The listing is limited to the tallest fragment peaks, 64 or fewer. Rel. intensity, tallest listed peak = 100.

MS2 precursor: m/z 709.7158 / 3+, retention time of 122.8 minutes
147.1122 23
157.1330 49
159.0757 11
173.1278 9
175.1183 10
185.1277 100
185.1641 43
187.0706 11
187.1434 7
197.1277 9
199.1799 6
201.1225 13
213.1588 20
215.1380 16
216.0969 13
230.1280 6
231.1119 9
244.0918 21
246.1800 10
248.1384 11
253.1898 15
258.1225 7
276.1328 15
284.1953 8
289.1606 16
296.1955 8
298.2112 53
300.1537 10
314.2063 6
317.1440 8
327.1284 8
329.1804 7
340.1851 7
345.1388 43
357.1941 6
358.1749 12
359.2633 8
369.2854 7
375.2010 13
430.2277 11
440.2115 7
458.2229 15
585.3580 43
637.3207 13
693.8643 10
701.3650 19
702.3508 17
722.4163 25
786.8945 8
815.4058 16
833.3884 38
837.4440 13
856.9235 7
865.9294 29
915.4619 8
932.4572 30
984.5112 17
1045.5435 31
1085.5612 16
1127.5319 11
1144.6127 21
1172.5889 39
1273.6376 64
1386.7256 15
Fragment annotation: 147.11 y1, 246.18 y2, 359.26 y3, 585.36 y5, 722.42 y6, 837.44 y7, 984.51 y8, 1085.56 y9, 1172.59 y10, 1273.64 y11, 637.32 y11^2, 1386.73 y12, 693.86 y12^2, 786.89 y14^2, 815.41 y15^2, 865.93 y16^2, 915.46 y17^2, 185.13 b2, 298.21 b3, 856.92 y16-H2O^2, 157.13 a2, 159.08 TG internal, 173.13 VT-CO internal, 185.16 LV-CO internal, 187.07 GE internal, 187.14 IT-CO internal, 197.13 IT-H2O internal, 201.12 VT internal, 213.16 LV internal, 215.14 IT internal, 216.10 TGG internal, 244.09 GGE internal, 284.20 ALV internal, 296.20 LVT-H2O internal, 300.15 GEI internal, 314.21 LVT internal, 340.19 PEL internal, 345.14 TGGE internal
Proposed peptides: {"LALVTGGEITSTFDHPELVK": "confident"}
Modified residues: none
Formula: C96H155N23O31
Calculated mass: 2126.1259 Da
Matched intensity: 70%
Backbone bonds with an ion: 16 of 19
Protein: T-complex protein 1 subunit beta (CCT2, A0A671W8P1)
Protein positions: 323-342
Taxon: Sparus aurata
Precursor neutral mass: 2126.126 Da

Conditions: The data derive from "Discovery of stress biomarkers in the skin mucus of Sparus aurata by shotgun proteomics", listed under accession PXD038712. Organism of origin: Sparus aurata. Recorded for this sample: material: skin mucus; treatment: hypoxia. Proteolytic enzyme: trypsin. Run on Q Exactive.